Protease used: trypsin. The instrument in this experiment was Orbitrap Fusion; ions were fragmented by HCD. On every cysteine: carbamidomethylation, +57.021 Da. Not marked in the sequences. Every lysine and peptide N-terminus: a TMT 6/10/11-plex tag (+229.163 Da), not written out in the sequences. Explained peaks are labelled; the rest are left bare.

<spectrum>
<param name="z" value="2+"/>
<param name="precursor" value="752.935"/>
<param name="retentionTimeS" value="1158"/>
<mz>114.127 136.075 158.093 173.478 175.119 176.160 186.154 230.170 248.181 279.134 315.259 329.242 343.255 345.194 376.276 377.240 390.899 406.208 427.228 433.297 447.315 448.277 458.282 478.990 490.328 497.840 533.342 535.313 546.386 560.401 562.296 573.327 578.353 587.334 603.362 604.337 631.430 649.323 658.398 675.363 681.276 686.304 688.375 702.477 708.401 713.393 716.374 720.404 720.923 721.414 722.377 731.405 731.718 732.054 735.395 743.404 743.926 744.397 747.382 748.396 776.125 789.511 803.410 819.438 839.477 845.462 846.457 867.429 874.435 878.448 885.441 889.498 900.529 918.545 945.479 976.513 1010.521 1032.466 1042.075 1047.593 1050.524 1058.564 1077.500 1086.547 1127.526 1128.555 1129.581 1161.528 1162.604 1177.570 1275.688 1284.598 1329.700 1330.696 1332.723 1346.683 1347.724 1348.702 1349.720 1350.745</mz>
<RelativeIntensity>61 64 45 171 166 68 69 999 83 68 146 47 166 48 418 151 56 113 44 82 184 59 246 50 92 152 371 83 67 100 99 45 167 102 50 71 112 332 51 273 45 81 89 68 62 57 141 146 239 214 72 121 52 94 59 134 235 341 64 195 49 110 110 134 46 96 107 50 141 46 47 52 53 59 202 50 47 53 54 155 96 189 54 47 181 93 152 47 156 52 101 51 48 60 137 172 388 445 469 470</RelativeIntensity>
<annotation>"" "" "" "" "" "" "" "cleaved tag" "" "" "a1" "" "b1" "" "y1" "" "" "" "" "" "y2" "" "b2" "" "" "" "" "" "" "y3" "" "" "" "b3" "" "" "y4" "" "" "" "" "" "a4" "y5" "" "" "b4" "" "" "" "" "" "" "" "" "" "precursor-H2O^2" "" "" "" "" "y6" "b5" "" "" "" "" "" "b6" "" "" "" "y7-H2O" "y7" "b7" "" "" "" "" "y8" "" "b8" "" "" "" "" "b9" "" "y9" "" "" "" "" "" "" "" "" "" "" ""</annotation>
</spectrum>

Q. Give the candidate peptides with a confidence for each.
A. LDEESAALAK 0.99

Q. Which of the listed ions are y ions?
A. y1, y2, y3, y4, y5, y6, y7, y8 and y9.

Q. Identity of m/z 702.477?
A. For m/z 702.477, the assignment is y5: the last 5 residues (AALAK), charge 1+.

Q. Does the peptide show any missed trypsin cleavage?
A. No.